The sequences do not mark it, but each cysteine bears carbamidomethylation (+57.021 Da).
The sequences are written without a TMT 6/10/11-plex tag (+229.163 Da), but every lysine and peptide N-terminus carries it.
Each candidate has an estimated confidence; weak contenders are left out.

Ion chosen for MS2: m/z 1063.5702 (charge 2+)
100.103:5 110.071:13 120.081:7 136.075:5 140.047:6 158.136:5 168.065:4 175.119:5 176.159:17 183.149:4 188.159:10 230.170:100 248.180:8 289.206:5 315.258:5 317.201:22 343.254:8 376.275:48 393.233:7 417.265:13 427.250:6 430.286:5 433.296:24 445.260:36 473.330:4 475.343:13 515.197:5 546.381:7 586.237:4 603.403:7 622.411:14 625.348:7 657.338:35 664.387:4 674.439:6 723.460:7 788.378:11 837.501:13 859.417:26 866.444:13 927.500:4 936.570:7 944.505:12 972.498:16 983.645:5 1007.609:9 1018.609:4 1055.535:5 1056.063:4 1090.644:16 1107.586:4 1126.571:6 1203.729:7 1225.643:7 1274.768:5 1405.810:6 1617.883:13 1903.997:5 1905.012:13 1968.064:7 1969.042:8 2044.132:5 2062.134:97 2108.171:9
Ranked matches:
1. SQPDMAIM[Oxidation]AVNTFVK (prob. 0.99)
Mods: oxidation on M8
Intensity explained: 57%
Backbone bonds with an ion: 13 of 14
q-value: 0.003
From protein: AP complex subunit beta (NEMVEDRAFT_v1g190491, A7SJK8)
Location: 79-93
Protein's organism: Nematostella vectensis
Measured neutral mass: 2125.126 Da
Residues the ladder does not order: P3-D4
Identified fragments:
120.081 → Imm-F
230.170 → cleaved tag
289.206 → a1
317.201 → b1
376.275 → y1
417.265 → a2
427.250 → b2-18
445.260 → b2
475.343 → y2
622.411 → y3
657.338 → b4
723.460 → y4
788.378 → b5
837.501 → y5
859.417 → b6
936.570 → y6
944.505 → a7
972.498 → b7
1007.609 → y7
1055.535 → b8-64
1090.644 → y8-64
1126.571 → b9-64
1203.729 → y9-64
1225.643 → b10-64
1274.768 → y10-64
1405.810 → y11-64
1617.883 → y13-64

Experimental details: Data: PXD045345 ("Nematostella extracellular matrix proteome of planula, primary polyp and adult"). The material is from Nematostella vectensis. Proteins were subjected to digestion with trypsin. MS used: Q Exactive.